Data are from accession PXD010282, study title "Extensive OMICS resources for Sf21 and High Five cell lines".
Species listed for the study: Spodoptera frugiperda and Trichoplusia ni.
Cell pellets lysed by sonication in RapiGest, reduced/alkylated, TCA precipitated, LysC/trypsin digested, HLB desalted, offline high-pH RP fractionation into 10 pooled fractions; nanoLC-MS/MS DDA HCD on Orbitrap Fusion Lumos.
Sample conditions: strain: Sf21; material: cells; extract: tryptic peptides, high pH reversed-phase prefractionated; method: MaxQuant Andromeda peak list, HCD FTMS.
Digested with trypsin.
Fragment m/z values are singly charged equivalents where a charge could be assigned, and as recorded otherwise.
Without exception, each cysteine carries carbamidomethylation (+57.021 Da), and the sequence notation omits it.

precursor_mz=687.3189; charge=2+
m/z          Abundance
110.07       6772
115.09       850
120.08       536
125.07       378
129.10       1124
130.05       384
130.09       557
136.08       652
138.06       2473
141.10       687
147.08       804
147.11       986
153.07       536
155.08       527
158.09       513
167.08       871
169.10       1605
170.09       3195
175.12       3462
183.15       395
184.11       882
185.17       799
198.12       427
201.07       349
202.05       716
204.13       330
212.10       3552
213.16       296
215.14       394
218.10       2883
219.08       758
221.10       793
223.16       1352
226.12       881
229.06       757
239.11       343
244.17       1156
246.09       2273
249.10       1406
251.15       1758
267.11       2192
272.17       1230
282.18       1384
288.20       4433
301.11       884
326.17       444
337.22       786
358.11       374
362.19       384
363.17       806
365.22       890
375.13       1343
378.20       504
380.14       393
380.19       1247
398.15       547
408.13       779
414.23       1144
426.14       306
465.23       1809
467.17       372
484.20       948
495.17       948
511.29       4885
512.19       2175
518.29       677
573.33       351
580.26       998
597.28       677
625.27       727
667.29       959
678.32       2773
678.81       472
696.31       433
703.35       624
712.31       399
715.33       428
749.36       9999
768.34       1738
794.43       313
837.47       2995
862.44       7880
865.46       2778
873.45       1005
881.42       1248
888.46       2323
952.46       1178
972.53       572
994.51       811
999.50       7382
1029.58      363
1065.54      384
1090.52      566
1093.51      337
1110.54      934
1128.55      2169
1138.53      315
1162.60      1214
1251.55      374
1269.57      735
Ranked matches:
1. NMEHLACTEIR [99%]
Mods: only the fixed ones
Molecular formula: C55H92N18O19S2
Cleavages seen: 8 of 10
Residues the ladder does not order: N1-M2, T8-E9
Assigned peaks: 175.12: y1; 288.20: y2; 518.29: y4; 678.32: y5; 749.36: y6; 862.44: y7; 999.50: y8; 1128.55: y9; 246.09: b2; 375.13: b3; 512.19: b4; 625.27: b5; 696.31: b6; 158.09: y1-NH3; 1110.54: y9-H2O; 229.06: b2-NH3; 358.11: b3-NH3; 495.17: b4-NH3; 218.10: a2; 484.20: a4; 597.28: a5; 678.81: parent-NH3++; 223.16: internal-HL-CO; 239.11: internal-EH-CO; 249.10: internal-EH-H2O; 251.15: internal-HL; 267.11: internal-EH; 362.19: internal-EHL-H2O; 380.14: internal-MEH-H2O; 380.19: internal-EHL; 398.15: internal-MEH; 110.07: imm H